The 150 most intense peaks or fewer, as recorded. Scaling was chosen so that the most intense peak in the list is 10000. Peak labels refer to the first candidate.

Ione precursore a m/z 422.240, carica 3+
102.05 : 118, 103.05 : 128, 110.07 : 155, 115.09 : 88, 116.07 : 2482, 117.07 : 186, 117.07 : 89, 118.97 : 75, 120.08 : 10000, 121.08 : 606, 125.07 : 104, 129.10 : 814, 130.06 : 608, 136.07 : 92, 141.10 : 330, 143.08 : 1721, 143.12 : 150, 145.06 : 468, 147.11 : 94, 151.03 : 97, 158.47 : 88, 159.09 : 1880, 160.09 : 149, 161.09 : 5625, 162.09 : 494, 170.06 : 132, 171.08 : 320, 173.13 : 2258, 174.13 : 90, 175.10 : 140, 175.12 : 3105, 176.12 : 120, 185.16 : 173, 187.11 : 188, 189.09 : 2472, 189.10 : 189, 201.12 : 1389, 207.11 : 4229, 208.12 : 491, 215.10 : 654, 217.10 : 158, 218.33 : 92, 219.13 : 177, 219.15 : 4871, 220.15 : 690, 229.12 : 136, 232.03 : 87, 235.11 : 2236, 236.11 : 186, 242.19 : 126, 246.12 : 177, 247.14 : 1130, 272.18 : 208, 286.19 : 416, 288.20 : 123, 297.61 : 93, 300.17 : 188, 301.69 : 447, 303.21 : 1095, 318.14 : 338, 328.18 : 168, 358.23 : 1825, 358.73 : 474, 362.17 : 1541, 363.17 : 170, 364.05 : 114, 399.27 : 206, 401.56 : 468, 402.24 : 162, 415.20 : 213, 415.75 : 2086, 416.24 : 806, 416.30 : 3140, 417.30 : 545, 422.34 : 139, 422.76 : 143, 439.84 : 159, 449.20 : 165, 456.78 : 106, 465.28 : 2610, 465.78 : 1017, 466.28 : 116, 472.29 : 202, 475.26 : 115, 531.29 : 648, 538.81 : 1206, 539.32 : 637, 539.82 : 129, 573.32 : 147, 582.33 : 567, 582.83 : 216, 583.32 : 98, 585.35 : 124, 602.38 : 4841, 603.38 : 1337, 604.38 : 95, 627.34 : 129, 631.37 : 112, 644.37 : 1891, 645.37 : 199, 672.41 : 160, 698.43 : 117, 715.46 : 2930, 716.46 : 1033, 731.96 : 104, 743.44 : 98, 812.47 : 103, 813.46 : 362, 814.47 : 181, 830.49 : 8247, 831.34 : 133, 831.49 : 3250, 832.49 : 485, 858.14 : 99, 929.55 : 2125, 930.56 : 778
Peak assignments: 120.08 (imm. F), 121.08 (imm. F isotope), 159.09 (imm. W), 160.09 (imm. W isotope), 161.09 (a2), 162.09 (a2 isotope), 171.08 (b2-18), 175.12 (y1), 176.12 (y1 isotope), 187.11 (VD-28 internal), 189.09 (b2), 201.12 (DL-28 internal), 207.11 (SF-28 internal), 208.12 (SF-28 internal isotope), 215.10 (VD internal), 217.10 (SF-18 internal), 219.15 (FV-28 internal), 220.15 (FV-28 internal isotope), 229.12 (DL internal), 235.11 (SF internal), 236.11 (SF internal isotope), 242.19 (LK internal), 247.14 (FV internal), 272.18 (LW-28 internal), 286.19 (y2-17), 300.17 (LW internal), 301.69 (y4^2), 303.21 (y2), 318.14 (b3-18), 328.18 (VDL internal), 358.23 (y5^2), 358.73 (y5^2 isotope), 362.17 (FVD internal), 363.17 (FVD internal isotope), 399.27 (y3-17), 415.20 (DLW internal), 415.75 (y6^2), 416.24 (y6^2 isotope), 416.30 (y3), 417.30 (y3 isotope), 449.20 (SFVD internal), 465.28 (y7^2), 465.78 (y7^2 isotope), 466.28 (y7^2 2nd isotope), 475.26 (FVDL internal), 538.81 (y8^2), 539.32 (y8^2 isotope), 539.82 (y8^2 2nd isotope), 573.32 (y9-18^2), 582.33 (y9^2), 582.83 (y9^2 isotope), 585.35 (y4-17), 602.38 (y4), 603.38 (y4 isotope), 604.38 (y4 2nd isotope), 698.43 (y5-17), 715.46 (y5), 716.46 (y5 isotope), 813.46 (y6-17), 814.47 (y6-17 isotope), 830.49 (y6), 831.49 (y6 isotope), 832.49 (y6 2nd isotope), 929.55 (y7), 930.56 (y7 isotope)
ID: TSFVDLWLKR (0.99)
Modified residues: none | Molecular formula: C60H93N15O15 | Monoisotopic mass: 1263.6976 Da | Bonds covered: 9 of 9 | Protein: Dynein axonemal heavy chain 6 (DNAH6, Q9C0G6) | Residues: 3971-3980 | Organism: Homo sapiens | Precursor neutral mass: 1263.698 Da

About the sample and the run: The sample under study is from Homo sapiens. Recorded for this sample: material: ejaculated spermatozoa. Protein digestion was performed with trypsin. For these spectra the fragmentation method was HCD.